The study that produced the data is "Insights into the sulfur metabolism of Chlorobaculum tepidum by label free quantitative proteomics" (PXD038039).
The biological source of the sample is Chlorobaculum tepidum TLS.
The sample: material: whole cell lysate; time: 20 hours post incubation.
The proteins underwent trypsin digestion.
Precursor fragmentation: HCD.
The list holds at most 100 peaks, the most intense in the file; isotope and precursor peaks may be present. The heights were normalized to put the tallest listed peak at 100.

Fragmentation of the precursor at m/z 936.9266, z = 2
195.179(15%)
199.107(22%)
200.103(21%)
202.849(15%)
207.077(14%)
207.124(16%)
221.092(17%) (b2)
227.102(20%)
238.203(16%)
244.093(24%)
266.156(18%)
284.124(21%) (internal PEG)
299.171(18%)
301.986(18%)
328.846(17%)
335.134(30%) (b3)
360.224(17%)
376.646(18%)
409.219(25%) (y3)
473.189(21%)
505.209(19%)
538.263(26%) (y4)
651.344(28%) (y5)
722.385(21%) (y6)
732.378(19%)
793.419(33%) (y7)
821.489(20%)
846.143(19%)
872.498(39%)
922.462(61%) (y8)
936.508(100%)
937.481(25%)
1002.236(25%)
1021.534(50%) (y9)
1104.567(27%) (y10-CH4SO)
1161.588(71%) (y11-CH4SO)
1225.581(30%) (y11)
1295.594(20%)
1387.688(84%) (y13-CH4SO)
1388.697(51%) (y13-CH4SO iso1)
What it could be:
* YGNSPEGM[+15.9949]VEAALEFSR (firm, 99%)
Molecular formula: C80H121N21O29S | Theoretical neutral mass: 1871.8360 Da | Precursor error: +1.4 ppm | Cleavages seen: 10 of 16 | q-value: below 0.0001 | Source protein: 4-hydroxy-3-methylbut-2-en-1-yl diphosphate synthase (flavodoxin) (ispG, Q8KG23) | Location: 240-256 | Species: Chlorobaculum tepidum | Precursor neutral mass: 1871.839 Da | Order not fixed by the main ion series: Y1-G2, S4-E6, G7-M8, F15-R17